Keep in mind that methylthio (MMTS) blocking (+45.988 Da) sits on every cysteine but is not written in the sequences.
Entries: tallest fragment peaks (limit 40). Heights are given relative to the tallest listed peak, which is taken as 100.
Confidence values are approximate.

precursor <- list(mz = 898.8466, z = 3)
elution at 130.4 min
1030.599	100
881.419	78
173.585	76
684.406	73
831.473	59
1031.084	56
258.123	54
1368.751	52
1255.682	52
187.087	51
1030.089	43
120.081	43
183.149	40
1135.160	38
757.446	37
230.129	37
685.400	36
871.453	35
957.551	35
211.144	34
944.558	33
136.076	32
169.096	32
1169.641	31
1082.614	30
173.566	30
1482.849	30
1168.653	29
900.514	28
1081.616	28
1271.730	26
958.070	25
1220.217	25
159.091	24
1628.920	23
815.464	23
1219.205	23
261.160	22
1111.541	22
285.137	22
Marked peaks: {"1030.599": "y18^2 M+1", "684.406": "y6", "831.473": "y7", "258.123": "b2", "1255.682": "y11", "1030.089": "y18^2", "120.081": "imm F", "1135.160": "y20^2", "230.129": "a2", "944.558": "y8", "1082.614": "y9 M+1", "1168.653": "y10", "1081.616": "y9", "159.091": "imm W", "1628.920": "y14", "1219.205": "y22^2"}
Candidates, best first:
1) AWPAPLFGLLFLLSSHLFPLEAVR (high)
Formula: C134H200N30O29
Monoisotopic mass: 2693.5098 Da
Intensity explained: 44%
Source protein: Membrane-bound acylglycerophosphatidylinositol O-acyltransferase MBOAT7 (Mboat7, Q8CHK3)
Residues: 195-218
Neutral mass: 2693.518 Da
Residues the ladder does not order: A1-W2, P3-A4, P5-L6, F7-L10, F11-L13, P19-R24

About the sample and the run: Species of origin: Mus musculus. The sample: material: lacrimal gland; strain: BALB/c; health: healthy control; time: 38 weeks of age; extract: urea lysate, S-Trap tryptic digest. The proteins were cleaved with trypsin. Fragmentation was carried out by HCD, with Orbitrap Fusion ETD as the instrument.